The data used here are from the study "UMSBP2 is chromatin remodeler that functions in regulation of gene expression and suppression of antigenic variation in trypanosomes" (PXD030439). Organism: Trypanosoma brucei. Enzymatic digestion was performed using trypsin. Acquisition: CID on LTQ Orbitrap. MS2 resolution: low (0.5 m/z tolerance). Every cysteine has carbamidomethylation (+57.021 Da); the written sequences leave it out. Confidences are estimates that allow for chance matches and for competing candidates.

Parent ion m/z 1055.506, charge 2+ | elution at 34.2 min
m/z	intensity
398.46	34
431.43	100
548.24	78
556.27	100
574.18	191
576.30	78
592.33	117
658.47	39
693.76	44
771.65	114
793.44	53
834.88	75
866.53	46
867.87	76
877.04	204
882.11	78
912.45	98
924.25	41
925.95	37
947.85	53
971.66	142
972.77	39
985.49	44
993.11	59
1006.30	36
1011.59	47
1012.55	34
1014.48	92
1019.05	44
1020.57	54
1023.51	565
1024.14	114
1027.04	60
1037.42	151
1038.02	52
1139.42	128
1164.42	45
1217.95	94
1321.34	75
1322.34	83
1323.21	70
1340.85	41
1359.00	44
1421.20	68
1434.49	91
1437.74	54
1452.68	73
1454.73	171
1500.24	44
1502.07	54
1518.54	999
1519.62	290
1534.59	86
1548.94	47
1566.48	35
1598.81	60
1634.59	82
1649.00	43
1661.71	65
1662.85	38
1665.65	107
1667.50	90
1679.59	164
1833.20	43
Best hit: SGAAASM[+15.9949]PGM[+15.9949]MDTVLNLGLNK
Certainty: 0.95
Lower-ranked matches: -
Modifications: oxidation on M7 and oxidation on M10
Molecular formula: C86H148N24O31S3
Theoretical neutral mass: 2108.9904 Da
Cleavages seen: 9 of 20
Protein match: Pyruvate, phosphate dikinase (Tb11.02.4150, Q385E1)
Location: 98-118
Taxon: Trypanosoma brucei
Precursor neutral mass: 2108.997 Da
Stretches of unproven order: S1-A4, P8-M10, M11-D12, T13-V14, N16-L17, G18-K21
Annotated peaks: [(431.43, "y4"), (574.18, "b7-H2O"), (592.33, "b7"), (658.47, "y6"), (771.65, "y7"), (877.04, "y16++"), (912.45, "y17++"), (971.66, "y9"), (972.77, "y9 M+1"), (1006.30, "b11-H2O"), (1139.42, "b12"), (1217.95, "y11"), (1434.49, "b15-H2O"), (1452.68, "b15"), (1518.54, "y14"), (1519.62, "y14 M+1"), (1661.71, "b17-H2O"), (1665.65, "y15"), (1679.59, "b17")]